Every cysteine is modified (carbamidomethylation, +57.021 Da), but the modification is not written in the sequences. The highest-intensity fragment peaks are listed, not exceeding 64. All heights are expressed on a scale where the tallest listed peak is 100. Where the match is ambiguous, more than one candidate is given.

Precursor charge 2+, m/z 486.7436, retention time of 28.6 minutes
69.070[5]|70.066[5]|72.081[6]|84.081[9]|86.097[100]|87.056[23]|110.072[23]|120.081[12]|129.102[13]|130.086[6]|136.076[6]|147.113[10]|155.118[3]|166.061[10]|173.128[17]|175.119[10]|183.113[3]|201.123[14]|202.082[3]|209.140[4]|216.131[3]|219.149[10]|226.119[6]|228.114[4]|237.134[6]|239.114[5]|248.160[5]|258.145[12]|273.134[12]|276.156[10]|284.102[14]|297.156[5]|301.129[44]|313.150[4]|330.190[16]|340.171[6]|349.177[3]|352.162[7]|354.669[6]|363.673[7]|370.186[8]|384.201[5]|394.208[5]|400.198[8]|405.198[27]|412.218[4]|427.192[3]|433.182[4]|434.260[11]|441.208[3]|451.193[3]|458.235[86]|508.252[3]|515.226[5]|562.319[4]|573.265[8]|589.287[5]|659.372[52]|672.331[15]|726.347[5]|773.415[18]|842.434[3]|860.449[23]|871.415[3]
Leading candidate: FVHTPDEK, almost certain, 98%
Molecular formula: C44H65N11O14
Calculated mass: 971.4712 Da
Error: +1.4 ppm
Share of listed intensity explained: 19%
Bonds covered: 4 of 7
Protein: Cytosol non-specific dipeptidase (PBR_1048, D8DSW7)
Protein's organism: Segatella baroniae
Fragment matches:
mz,ion
147.113,y_1
276.156,y_2
589.287,y_5
726.347,y_6
363.673,y_6++
384.201,b_3
129.102,y_1-H2O
130.086,y_1-NH3
258.145,y_2-H2O
354.669,y_6-H2O++
219.149,a_2
70.066,imm(P)
72.081,imm(V)
84.081,imm(K-NH3)
110.072,imm(H)
120.081,imm(F)
Probably co-isolated: ISNPQSVTK (2+), giving b_2 201.123, y_2 248.160, b_4 412.218, y_4 434.260, y_5 562.319, y_6 659.372, y_7 773.415, y_8 860.449

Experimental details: Sample organism: Segatella baroniae B14. Sample conditions: strain: B14; material: cells; medium: M2-B. The proteins had been digested by trypsin. The instrument was Q Exactive HF, and the fragmentation method was HCD.